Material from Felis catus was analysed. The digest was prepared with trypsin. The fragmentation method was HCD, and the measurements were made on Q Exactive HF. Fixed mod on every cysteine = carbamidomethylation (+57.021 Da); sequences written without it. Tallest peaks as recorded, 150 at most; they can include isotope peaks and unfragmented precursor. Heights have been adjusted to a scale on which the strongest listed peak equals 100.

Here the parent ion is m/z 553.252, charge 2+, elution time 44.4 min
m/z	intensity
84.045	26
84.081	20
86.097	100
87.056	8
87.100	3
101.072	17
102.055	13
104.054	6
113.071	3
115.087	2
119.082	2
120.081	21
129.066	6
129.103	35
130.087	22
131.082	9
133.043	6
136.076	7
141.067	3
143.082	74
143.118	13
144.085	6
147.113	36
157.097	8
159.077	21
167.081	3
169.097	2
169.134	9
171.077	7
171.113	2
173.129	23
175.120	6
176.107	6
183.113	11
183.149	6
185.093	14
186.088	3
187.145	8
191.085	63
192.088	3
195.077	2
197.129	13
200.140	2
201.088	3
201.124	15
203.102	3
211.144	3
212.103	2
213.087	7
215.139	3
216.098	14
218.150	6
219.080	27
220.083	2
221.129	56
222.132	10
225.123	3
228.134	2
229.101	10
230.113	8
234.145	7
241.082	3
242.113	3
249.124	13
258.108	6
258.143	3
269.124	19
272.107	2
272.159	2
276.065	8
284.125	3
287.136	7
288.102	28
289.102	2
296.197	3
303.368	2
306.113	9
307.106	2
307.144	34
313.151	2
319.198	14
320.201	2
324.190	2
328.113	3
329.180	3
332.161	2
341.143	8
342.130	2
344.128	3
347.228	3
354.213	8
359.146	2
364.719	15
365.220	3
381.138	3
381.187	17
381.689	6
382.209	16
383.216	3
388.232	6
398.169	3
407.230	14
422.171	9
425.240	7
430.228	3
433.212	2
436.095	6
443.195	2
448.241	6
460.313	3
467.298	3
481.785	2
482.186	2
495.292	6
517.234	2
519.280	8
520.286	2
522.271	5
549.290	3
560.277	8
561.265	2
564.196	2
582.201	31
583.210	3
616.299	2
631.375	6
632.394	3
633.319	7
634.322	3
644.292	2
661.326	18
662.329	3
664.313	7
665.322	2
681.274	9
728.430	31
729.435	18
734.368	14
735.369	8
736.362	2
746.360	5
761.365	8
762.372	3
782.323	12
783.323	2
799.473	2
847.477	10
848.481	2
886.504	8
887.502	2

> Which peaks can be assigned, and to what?
147.113 y(1), 307.144 y(2), 422.171 y(3), 582.201 y(4), 681.274 y(5), 341.143 y(5)^2+, 782.323 y(6), 225.123 b(2), 324.190 b(3), 425.240 b(4), 129.103 y(1)-18, 130.087 y(1)-17, 564.196 y(4)-18, 407.230 b(4)-18, 84.045 a(1), 197.129 a(2), 296.197 a(3), 436.095 internal-CDC, 84.081 immonium K-17, 86.097 immonium L/I, 101.072 immonium Q, 133.043 immonium C(cam), 87.100 immonium L/I 13C, 583.210 y(4) 13C, 783.323 y(6) 13C

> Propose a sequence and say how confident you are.
(-17.03)-QLVTVCDCK (very high)

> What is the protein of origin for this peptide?
phosphatidylinositol-3,4-bisphosphate 4-phosphatase (INPP4A, A0ABI7W786), residues 458 to 466.

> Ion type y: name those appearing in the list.
y1, y2, y3, y4, y5 and y6.

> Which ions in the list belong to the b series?
b2, b3 and b4.